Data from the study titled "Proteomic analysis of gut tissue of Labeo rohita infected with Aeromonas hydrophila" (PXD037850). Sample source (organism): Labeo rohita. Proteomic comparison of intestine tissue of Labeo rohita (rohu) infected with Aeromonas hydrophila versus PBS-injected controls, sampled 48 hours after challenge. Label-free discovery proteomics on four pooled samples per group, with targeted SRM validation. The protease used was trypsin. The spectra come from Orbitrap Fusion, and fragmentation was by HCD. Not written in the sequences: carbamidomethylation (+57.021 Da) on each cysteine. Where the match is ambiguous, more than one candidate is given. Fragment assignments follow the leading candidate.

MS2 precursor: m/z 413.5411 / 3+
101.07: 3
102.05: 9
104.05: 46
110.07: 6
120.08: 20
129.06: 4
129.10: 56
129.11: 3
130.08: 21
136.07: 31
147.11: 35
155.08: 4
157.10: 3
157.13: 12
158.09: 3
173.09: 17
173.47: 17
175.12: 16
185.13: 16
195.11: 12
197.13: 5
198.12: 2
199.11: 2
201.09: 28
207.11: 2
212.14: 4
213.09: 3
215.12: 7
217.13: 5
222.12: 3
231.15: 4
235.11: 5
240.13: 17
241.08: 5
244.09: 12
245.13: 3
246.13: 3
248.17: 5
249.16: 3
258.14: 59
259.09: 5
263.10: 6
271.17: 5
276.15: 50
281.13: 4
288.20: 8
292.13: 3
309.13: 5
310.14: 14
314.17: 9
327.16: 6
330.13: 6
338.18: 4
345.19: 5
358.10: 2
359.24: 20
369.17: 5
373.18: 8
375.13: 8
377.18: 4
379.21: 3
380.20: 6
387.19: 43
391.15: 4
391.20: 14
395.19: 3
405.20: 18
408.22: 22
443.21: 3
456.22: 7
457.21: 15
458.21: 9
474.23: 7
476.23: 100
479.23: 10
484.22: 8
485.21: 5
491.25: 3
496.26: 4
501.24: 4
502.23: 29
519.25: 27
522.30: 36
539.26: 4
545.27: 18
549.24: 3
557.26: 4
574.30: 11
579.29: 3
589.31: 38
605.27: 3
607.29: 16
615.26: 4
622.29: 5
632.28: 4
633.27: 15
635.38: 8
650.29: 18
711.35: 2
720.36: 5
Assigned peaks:
mz,ion
147.11,y_1 +K
276.15,y_2 +E
405.20,y_3 +E
476.23,y_4 +A
589.31,y_5 +L
720.36,y_6 +M
391.20,b_3 +KFD
519.25,b_4 +Q
650.29,b_5 +M
129.10,y_1-H2O
130.08,y_1-NH3
258.14,y_2-H2O
387.19,y_3-H2O
373.18,b_3-H2O
501.24,b_4-H2O
502.23,b_4-NH3
632.28,b_5-H2O
633.27,b_5-NH3
248.17,a_2
622.29,a_5
157.13,int(LA-CO)
173.09,int(AE-CO)
185.13,int(LA)
201.09,int(AE)
217.13,int(ML-CO)
235.11,int(FD-CO)
241.08,int(EE-H2O)
244.09,int(DQ)
245.13,int(ML)
259.09,int(EE)
263.10,int(FD)
314.17,int(LAE)
330.13,int(AEE)
375.13,int(DQM)
443.21,int(LAEE)
101.07,imm(Q)
102.05,imm(E)
104.05,imm(M)
120.08,imm(F)
Top candidate: KFDQMLAEEK, 99%
PTMs: none
Formula: C54H87N13O18S
Precursor error: +0.2 ppm
Share of listed intensity explained: 63%
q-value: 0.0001
Precursor neutral mass: 1237.601 Da